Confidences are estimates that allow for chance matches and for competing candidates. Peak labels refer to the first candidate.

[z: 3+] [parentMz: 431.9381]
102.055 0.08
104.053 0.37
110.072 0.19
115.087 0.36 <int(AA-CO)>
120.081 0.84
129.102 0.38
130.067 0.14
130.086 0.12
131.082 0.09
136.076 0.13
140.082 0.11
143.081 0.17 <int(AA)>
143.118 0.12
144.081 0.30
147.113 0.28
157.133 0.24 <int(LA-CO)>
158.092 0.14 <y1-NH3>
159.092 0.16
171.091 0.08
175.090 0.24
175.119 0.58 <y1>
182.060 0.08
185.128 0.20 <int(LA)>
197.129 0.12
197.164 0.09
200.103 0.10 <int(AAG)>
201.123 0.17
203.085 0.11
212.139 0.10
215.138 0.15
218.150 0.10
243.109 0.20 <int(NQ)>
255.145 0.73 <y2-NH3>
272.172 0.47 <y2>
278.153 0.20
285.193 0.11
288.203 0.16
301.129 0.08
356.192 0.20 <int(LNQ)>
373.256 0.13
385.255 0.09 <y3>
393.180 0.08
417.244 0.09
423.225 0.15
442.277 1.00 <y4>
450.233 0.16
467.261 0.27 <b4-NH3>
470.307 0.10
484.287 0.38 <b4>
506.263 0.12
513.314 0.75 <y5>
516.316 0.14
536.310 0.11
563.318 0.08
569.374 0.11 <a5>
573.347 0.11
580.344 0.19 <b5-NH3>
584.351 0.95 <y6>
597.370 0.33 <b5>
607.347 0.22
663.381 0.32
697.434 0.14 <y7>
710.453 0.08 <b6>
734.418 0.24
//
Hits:
- KLNQLLAAGLPR 99%
Mods: none
Theoretical neutral mass: 1292.7929 Da
Precursor mass error: -0.3 ppm
Protein match: Small ribosomal subunit protein mS46 (rsm28, Q7SG49)
Order not fixed by the main ion series: K1-Q4

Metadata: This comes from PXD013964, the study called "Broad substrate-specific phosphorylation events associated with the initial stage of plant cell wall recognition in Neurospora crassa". The sample was obtained from Neurospora crassa. Experimental condition: strain: FGSC 2489; genotype: wild type; medium: Vogel's salts, pre-grown on 2% sucrose; treatment: glucomannodextrins; dose: 2 mM; time: 2 minute. Protein digestion was performed with trypsin. Which instrument? Q Exactive.